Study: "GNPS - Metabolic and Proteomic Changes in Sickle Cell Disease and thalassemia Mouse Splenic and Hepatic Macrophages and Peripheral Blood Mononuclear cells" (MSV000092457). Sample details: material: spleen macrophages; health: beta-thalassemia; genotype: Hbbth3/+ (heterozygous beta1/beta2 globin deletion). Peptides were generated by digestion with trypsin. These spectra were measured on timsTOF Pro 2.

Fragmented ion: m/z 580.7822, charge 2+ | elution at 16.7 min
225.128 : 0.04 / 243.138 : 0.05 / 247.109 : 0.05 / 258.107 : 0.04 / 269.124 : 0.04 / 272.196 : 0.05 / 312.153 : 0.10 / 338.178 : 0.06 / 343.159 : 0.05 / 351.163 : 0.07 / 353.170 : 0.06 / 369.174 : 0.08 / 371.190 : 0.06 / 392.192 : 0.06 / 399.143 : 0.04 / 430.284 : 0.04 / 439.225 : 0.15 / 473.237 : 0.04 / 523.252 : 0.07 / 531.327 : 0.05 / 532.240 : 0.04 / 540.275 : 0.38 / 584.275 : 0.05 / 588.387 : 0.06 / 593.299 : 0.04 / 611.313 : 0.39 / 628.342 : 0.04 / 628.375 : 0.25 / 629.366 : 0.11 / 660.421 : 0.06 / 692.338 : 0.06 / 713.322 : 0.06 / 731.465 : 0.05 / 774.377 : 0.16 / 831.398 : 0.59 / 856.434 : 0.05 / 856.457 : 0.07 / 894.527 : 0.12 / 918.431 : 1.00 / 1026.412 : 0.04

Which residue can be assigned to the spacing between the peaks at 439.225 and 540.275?
Gap 101.050: threonine (T), residue mass 101.048.

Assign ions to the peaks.
338.18 -> y2 | 439.23 -> y3 | 540.28 -> y4 | 611.31 -> y5 | 774.38 -> y6 | 831.40 -> y7 | 918.43 -> y8 | 523.25 -> y4-17 | 593.30 -> y5-18 | 312.15 -> b3-18 | 369.17 -> b4-18 | 532.24 -> b5-18

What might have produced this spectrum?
{"EISGYATTYR": "secure"}

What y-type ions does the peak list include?
y2, y3, y4, y5, y6, y7 and y8.

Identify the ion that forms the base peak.
The ion observed at m/z 918.431 is y8. It represents the last 8 residues (SGYATTYR), charge 1+.

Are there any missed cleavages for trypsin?
None were missed.

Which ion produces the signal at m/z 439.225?
That peak, m/z 439.225, is y3: the last 3 residues (TYR), charge 1+.